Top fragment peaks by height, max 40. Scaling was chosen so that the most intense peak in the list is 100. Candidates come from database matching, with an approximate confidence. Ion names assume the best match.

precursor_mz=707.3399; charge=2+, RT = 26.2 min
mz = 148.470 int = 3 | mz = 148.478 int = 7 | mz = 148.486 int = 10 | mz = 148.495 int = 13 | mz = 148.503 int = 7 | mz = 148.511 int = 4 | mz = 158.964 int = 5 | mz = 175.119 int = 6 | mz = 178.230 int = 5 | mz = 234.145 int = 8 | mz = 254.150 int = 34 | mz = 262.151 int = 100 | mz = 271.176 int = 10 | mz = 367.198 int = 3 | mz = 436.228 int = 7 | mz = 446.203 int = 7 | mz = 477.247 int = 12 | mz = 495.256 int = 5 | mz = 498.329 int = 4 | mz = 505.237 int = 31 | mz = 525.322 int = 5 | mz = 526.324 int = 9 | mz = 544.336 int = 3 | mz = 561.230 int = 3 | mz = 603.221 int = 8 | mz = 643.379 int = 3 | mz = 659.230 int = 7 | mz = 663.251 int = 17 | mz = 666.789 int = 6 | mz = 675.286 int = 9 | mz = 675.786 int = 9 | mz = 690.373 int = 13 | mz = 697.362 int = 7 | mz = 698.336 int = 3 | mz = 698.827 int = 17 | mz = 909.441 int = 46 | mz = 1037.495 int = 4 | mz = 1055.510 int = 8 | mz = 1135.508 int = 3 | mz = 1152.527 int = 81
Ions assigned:
  175.119 y1
  262.151 y2
  505.237 y4
  697.362 b6
  698.336 precursor-18(2+)
  698.827 precursor-17(2+)
  909.441 b8
  1037.495 b9
  1135.508 b10-17
  1152.527 b10
Best match: RENPVTPDQN(+0.98)SR (70%); alternatively another sequence or form (30%)
Precursor neutral mass: 1412.665 Da

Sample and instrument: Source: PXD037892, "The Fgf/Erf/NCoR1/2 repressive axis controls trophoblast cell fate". This one is from Mus musculus. Recorded for this sample: strain: TSGFP trophoblast stem cell line; material: trophoblast stem cells; genotype: Tbl1x-3xFlag overexpression; treatment: PD0325901; dose: 3 µM; extract: anti-FLAG co-immunoprecipitation of nuclear extract, on-bead digest; method: Orbitrap Fusion Lumos. Digestion: trypsin. Peptides were fragmented with HCD.